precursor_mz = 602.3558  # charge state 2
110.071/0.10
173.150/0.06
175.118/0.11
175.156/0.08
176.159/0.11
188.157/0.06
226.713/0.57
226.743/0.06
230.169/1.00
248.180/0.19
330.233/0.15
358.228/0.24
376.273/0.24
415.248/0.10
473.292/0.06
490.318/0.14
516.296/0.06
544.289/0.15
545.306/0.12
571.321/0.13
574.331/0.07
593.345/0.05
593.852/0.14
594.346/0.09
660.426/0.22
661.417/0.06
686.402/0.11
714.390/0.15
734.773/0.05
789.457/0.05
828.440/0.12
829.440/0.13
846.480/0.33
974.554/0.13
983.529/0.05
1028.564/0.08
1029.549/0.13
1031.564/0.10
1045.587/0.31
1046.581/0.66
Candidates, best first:
1) [+229.1629]-QGEGLNK[+229.1629] (99%)
Modified residues: a TMT 6/10/11-plex tag on the N-terminus and a TMT 6/10/11-plex tag on K7 | Theoretical neutral mass: 1202.7025 Da | Error: -4.5 ppm | Matched intensity: 52% | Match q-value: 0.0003 | Stretches of unproven order: G4-L5
Peaks accounted for:
376.273 → y1
490.318 → y2
660.426 → y4
789.457 → y5
846.480 → y6
358.228 → b1
415.248 → b2
544.289 → b3
714.390 → b5
828.440 → b6
473.292 → y2-NH3
829.440 → y6-NH3
330.233 → a1
516.296 → a3
686.402 → a5
593.345 → prec-H2O++
593.852 → prec-NH3++
230.169 → tag ion
594.346 → prec-NH3++ isotope

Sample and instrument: The biological source of the sample is Arabidopsis thaliana. Conditions of this sample: material: whole seedlings. Proteolysis: trypsin. Spectra were recorded on Q Exactive using HCD fragmentation.